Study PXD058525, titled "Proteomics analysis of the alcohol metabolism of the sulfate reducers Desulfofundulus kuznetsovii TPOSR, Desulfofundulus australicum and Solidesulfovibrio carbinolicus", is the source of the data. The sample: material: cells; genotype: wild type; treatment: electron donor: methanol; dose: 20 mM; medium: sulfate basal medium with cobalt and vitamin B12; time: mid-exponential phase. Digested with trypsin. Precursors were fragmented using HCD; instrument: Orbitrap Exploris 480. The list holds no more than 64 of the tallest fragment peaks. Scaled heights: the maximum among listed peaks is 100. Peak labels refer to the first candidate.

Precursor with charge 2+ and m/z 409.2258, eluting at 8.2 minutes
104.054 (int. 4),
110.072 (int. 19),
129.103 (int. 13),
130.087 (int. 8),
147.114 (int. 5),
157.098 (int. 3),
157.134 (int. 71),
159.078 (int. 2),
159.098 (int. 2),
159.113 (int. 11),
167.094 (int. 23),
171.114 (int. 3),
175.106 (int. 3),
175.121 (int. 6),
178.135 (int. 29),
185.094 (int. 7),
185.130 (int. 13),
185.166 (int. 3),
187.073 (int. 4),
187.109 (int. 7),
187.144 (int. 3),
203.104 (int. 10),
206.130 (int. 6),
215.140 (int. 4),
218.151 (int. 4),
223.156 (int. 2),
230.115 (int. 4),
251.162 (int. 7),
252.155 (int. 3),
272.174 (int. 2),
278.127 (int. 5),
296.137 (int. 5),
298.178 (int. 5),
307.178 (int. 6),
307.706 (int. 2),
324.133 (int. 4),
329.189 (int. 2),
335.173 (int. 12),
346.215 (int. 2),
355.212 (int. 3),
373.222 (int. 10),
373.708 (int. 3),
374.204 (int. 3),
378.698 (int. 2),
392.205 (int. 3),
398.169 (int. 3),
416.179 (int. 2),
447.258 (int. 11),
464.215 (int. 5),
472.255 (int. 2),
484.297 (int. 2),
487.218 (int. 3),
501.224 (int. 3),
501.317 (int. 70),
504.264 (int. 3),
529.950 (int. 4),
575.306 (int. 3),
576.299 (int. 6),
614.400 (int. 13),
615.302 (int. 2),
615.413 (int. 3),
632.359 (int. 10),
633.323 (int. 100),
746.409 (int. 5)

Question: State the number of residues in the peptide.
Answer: Residues: 8.

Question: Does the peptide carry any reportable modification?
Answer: Nope.

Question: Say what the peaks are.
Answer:
y1	147.11
y2	218.15
y3	346.22
y4	447.26
y5	576.30
y6	633.32
y7	746.41
y7^2	373.71
b2	185.13
y1-H2O	129.10
y1-NH3	130.09
a2	157.13
int(GETQ)	416.18

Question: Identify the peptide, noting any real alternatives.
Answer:
  ALGETQAK - almost certain, 99%

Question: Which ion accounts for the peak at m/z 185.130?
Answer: m/z: 185.130 | Ion: b2 | Description: the first 2 residues (AL), charge 1+